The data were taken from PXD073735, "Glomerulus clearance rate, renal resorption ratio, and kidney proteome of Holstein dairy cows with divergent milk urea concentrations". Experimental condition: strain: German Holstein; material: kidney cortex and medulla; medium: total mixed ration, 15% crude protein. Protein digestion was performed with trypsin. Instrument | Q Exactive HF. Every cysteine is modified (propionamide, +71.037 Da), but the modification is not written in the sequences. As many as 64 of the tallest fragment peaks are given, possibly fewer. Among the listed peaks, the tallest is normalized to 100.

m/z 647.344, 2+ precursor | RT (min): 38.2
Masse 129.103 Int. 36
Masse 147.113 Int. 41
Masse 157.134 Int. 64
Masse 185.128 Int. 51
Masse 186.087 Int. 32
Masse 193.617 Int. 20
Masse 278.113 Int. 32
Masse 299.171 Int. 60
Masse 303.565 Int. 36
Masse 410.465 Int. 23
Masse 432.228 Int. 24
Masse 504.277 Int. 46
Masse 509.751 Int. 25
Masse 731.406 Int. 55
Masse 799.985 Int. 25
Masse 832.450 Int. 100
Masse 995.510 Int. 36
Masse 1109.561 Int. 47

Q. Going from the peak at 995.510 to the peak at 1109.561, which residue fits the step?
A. Spacing 114.051 -> asparagine (N), residue mass 114.043.

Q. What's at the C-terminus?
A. K (lysine).

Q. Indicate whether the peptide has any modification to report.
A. No, nothing to report.

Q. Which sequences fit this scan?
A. LANYTNLTQGAK
Estimated confidence: 99%

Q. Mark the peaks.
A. y1-H2O 129.103 | y1 147.113 | a2 157.134 | b2 185.128 | internal AN 186.087 | internal NY 278.113 | b3 299.171 | y5 504.277 | y7 731.406 | y8 832.450 | y9 995.510 | y10 1109.561